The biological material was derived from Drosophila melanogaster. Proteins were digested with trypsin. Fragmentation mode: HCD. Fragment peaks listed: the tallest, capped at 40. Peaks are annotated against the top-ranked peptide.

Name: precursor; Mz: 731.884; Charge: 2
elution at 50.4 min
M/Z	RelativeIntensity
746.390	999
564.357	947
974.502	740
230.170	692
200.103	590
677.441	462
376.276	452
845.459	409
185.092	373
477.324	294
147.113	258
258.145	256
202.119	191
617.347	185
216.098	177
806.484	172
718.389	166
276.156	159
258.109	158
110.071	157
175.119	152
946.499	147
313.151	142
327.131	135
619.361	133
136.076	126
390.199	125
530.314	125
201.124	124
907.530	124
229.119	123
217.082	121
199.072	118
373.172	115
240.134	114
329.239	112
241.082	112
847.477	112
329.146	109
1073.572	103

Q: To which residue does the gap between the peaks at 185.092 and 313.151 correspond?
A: They sit 128.059 apart, and that matches glutamine (Q) (residue mass 128.059).

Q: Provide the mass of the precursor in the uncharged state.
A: M = (m/z − 1.00728) × 2 = 1461.753 Da.

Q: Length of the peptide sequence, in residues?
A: The peptide is 11 residues long.

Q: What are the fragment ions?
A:
376.276,y1
477.324,y2
564.357,y3
677.441,y4
806.484,y5
907.530,y6
185.092,b2
313.151,b3
329.146,int AQE
230.170,intact tag

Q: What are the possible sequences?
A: (ac)-AAQENTEISTK(tmt)
Match confidence: 0.99

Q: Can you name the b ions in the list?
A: b2 and b3.

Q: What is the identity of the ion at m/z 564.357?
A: m/z 564.357 is y3: the last 3 residues (STK), charge 1+.

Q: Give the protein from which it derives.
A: Elongation factor 1 alpha-like factor (eRF3, P91944), residues 2 to 12.

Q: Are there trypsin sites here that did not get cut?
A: Missed sites: 0.